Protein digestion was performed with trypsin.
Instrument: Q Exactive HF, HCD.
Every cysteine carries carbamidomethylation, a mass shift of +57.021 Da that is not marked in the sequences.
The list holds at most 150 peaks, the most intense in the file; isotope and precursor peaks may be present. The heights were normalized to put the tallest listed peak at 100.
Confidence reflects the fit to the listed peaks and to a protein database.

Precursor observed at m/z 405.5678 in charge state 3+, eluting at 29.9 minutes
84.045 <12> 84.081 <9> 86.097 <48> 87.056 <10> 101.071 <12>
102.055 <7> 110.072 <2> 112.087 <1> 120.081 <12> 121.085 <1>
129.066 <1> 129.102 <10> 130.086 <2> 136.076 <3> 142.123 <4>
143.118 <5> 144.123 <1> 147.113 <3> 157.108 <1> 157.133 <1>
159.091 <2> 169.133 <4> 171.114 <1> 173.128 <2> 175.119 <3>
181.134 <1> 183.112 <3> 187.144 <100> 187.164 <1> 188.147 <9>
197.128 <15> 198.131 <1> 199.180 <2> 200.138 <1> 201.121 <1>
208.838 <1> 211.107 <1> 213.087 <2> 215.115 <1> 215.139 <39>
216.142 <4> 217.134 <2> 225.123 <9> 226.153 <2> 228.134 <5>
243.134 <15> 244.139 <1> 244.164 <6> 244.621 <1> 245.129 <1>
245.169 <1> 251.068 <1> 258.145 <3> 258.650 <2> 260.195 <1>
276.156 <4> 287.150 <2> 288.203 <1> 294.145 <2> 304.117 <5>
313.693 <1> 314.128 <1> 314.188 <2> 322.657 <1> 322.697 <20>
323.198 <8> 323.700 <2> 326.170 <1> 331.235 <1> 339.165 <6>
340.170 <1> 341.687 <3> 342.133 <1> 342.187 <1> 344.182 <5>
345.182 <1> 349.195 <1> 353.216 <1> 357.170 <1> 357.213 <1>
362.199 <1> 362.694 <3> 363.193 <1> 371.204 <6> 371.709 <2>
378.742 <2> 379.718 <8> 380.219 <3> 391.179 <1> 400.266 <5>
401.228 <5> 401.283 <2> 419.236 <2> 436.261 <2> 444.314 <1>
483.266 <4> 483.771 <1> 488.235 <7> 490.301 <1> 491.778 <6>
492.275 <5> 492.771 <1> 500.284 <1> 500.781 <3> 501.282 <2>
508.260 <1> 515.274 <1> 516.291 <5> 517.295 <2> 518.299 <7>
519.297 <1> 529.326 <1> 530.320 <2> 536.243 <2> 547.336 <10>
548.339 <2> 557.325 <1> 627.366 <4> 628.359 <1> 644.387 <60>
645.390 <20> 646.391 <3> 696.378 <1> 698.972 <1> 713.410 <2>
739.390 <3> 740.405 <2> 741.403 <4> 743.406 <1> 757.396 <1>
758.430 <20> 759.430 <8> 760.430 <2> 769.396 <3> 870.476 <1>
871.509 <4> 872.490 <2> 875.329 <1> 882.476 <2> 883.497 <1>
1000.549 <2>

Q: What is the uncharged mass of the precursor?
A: With 1.00728 as the proton mass, (m/z − 1.00728) × 3 = 1213.682 Da.

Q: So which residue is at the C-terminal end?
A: The residue is arginine (R).

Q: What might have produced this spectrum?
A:
1. TLELGVQWLR (prob. 0.99)

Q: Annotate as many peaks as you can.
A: y1 +R (175.119) | y2 +L (288.203) | y6 (758.430) | y6++ (379.718) | y7 +L (871.509) | y7++ (436.261) | y8 +E (1000.549) | y8++ (500.781) | y9++ +L (557.325) | b2 +TL (215.139) | b3 +E (344.182) | y1-H2O (157.108) | y6-NH3++ (371.204) | y8-H2O++ (491.778) | b2-H2O (197.128) | b3-H2O (326.170) | a2 (187.144) | int(LG-CO) (143.118) | int(LG) (171.114) | int(VQ-CO) (200.138) | int(LE-H2O) (225.123) | int(VQ) (228.134) | int(LE) (243.134) | Imm-E-H2O (84.045) | Imm-L/I (86.097) | Imm-Q (101.071) | Imm-E (102.055) | Imm-R-NH3 (112.087) | Imm-W (159.091) | int(LG-CO) isotope (144.123) | a2 isotope (188.147) | b2-H2O isotope (198.131) | b2 isotope (216.142) | int(LE) isotope (244.139) | b3 isotope (345.182) | y6++ isotope (380.219) | y8++ isotope (501.282) | y6 isotope (759.430) | y6 2nd isotope (760.430)